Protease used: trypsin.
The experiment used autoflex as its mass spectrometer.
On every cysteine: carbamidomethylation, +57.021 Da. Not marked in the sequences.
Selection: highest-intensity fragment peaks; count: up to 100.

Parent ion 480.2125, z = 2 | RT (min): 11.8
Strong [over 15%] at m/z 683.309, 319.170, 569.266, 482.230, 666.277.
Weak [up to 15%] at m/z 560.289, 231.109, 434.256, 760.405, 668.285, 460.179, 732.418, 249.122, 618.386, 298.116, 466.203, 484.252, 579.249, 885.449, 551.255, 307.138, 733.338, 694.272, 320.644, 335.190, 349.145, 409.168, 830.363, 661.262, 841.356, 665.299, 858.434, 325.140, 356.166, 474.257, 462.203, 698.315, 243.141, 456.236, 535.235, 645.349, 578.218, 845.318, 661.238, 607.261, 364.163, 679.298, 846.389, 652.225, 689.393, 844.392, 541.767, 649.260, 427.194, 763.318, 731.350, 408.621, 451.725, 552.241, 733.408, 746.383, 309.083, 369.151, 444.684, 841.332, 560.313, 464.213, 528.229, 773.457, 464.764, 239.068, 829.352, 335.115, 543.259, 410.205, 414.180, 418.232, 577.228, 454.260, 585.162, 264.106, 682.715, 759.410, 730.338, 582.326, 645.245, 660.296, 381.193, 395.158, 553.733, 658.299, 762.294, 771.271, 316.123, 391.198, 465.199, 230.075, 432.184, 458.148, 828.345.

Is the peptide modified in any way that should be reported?
No modification to report.

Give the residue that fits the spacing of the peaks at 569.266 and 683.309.
The gap comes to 114.043. The residue that fits is asparagine (N), residue mass 114.043.

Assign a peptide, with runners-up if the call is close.
1. EFNSYGSR, probability 99%

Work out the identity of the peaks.
a2 249.12, y3 319.17, internal-FNS 349.15, b4-18 460.18, y4-18 464.21, y4-17 465.20, y4 482.23, y5-18 551.26, y5-17 552.24, y5 569.27, y6-18 665.30, y6-17 666.28, y6 683.31, y7 830.36

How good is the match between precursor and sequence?
The error is -4.2 ppm relative to the theoretical m/z of 480.2145.